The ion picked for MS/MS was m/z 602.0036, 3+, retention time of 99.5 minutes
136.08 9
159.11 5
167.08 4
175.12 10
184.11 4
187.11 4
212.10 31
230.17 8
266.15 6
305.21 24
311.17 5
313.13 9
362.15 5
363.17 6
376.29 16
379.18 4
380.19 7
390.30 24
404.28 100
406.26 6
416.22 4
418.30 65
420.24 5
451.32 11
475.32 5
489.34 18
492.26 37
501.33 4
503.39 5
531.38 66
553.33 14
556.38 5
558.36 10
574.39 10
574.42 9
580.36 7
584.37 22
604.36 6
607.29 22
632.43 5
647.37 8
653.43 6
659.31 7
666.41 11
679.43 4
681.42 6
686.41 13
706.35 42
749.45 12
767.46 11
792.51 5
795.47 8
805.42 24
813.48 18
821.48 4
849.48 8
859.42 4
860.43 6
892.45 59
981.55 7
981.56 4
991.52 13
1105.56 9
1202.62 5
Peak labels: 404.28: b1; 892.45: y8; 706.35: y6; 492.26: y4; 212.10: int. PN; 805.42: y7; 305.21: intact tag; 584.37: b3-H2O; 607.29: y5; 813.48: b5; 376.29: a1; 991.52: y9; 574.39: a3; 175.12: y1; 1105.56: y10; 795.47: b5-H2O; 681.42: b4-H2O; 311.17: int. PNV; 159.11: int. VS-CO; 362.15: y3-NH3; 1202.62: y11; 187.11: int. VS; 184.11: int. PN-CO; 379.18: y3; 981.56: b7-H2O; 501.33: b2
Best hit: [+304.2071]-VPTPNVSVVDLTCR
Assignment confidence: confident
Could also be: n/a
Monoisotopic mass: 1802.9885 Da | Precursor error: +0.3 ppm | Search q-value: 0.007 | Order taken from the database: T12-C13

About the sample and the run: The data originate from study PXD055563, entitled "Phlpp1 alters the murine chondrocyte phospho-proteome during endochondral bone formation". The sample material stems from Mus musculus. Experimental condition: material: chondrocytes; extract: total protein (unenriched); fraction: 04. The protease here was trypsin. The instrument used was Orbitrap Fusion Lumos.